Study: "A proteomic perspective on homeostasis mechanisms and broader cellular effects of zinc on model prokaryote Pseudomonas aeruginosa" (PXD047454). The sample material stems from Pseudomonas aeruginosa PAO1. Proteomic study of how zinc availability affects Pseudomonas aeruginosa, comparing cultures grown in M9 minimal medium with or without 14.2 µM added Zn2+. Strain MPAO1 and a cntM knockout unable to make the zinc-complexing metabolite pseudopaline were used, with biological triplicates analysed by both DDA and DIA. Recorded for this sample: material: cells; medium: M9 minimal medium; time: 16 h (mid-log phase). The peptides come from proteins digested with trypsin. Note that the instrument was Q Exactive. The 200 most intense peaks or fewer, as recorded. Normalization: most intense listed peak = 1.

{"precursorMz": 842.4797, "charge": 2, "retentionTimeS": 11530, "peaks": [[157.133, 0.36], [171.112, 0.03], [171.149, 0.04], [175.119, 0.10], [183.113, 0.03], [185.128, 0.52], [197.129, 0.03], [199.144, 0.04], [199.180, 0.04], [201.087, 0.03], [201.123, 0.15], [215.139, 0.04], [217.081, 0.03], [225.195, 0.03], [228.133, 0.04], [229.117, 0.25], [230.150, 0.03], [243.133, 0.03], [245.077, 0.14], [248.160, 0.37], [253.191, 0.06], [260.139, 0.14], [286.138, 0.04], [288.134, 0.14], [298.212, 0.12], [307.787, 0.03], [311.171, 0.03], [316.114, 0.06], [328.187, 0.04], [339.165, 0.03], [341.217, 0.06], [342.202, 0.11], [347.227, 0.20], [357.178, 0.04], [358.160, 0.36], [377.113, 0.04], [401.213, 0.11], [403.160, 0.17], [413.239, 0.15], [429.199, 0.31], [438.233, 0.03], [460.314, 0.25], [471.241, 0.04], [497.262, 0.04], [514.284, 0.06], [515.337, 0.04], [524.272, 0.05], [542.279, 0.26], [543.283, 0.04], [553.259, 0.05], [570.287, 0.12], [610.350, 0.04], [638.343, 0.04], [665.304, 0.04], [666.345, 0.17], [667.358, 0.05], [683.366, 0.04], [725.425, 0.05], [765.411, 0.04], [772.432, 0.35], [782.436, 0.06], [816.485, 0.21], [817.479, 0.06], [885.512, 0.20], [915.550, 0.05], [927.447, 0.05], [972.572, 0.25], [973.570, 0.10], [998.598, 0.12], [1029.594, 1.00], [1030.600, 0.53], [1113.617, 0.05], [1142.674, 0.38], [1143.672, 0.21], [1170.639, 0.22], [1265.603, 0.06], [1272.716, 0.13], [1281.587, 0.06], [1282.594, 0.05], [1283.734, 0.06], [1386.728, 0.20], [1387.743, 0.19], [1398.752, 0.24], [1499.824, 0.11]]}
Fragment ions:
248.160 → y2 +TK
347.227 → y3 +V
460.314 → y4 +L
816.485 → y7 +ENL
915.550 → y8 +V
972.572 → y9 +G
1029.594 → y10 +G
1142.674 → y11 +L
1386.728 → y13 +DE
1499.824 → y14 +L
185.128 → b2 +AL
298.212 → b3 +L
413.239 → b4 +D
542.279 → b5 +E
230.150 → y2-H2O
524.272 → b5-H2O
157.133 → a2
514.284 → a5
171.112 → int. LG
183.113 → int. VT-H2O
201.123 → int. VT
215.139 → int. EL-CO
217.081 → int. DE-CO
228.133 → int. NL
229.117 → int. LD
243.133 → int. EL
245.077 → int. DE
286.138 → int. GVE
339.165 → int. ENL-H2O
341.217 → int. NLL
342.202 → int. LLD
357.178 → int. ENL
358.160 → int. LDE
471.241 → int. LLDE
543.283 → b5 isotope
973.570 → y9 isotope
1030.600 → y10 isotope
1143.672 → y11 isotope
1387.743 → y13 isotope
Putative IDs:
1) ALLDELGGVENLLVTK	confident, 99%
Theoretical neutral mass: 1682.9455 Da
Explained intensity: 64%
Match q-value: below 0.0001
Protein: Spore protein YkvP/CgeB glycosyl transferase-like domain-containing protein (PA5001, Q9HUG4)
Residues: 168-183
Order taken from the database: A1-L2, E10-L12, T15-K16
Probable co-eluting peptide: TWDLGDIIGAEGVLAR, 2+, precursor 843.45. Ions: y1 175.119, b2 288.134, b3 403.160, y8 772.432, y9 885.512, y10 998.598, y11 1113.617, y12 1170.639, y13 1283.734, y14 1398.752